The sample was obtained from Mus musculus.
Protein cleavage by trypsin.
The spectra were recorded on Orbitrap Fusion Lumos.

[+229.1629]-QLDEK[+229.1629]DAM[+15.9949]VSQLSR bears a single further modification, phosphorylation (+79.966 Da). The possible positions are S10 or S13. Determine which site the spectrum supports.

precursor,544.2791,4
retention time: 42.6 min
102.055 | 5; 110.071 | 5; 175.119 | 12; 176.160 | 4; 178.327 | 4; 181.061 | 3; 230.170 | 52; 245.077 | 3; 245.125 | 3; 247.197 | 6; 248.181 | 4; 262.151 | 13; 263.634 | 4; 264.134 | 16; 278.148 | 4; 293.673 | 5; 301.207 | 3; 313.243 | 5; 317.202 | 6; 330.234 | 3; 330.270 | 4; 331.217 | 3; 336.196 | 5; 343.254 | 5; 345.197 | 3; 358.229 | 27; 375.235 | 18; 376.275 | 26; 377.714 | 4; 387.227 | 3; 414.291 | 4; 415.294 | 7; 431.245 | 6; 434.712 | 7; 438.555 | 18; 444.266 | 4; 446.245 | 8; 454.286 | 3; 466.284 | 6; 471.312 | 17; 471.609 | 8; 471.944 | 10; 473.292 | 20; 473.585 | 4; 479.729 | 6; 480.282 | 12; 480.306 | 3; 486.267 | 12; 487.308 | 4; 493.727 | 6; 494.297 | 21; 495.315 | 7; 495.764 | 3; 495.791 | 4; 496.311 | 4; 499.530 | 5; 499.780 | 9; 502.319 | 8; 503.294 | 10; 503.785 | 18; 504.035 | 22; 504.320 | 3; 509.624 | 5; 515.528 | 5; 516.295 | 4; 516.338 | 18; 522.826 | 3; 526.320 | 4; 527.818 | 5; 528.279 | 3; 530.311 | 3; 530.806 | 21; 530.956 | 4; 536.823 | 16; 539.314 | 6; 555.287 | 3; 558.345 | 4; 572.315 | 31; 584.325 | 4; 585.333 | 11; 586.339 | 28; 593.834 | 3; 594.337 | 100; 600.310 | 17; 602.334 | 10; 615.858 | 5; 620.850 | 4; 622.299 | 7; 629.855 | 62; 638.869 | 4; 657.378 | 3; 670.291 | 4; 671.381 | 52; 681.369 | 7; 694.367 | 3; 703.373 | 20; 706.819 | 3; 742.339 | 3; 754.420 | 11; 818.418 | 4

The location is S10: [+229.1629]-QLDEK[+229.1629]DAM[+15.9949]VS[+79.9663]QLSR. y2 at 262.151, y3 at 375.235 and y4 at 503.294 will fit S10 but will not fit S13.

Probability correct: 99%
Peak identities: 175.119: y1, 262.151: y2, 375.235: y3, 503.294: y4, 670.291: y5, 358.229: b1, 471.312: b2, 586.339: b3, 536.823: b5^2+, 594.337: b6^2+, 629.855: b7^2+, 703.373: b8^2+, 245.125: y2-17, 486.267: y4-17, 572.315: y5-98, 671.381: y6-98, 336.196: y6-98^2+, 818.418: y7-98, 681.369: y10-98^2+, 454.286: b2-17, 527.818: b5-18^2+, 585.333: b6-18^2+, 620.850: b7-18^2+, 694.367: b8-18^2+, 330.234: a1, 558.345: a3, 528.279: parent-64^4+, 245.077: int DE, 473.292: int K[+229.1629]D, 487.308: int EK[+229.1629], 584.325: int DEK[+229.1629]-18, 602.334: int DEK[+229.1629], 102.055: imm(E), 230.170: intact tag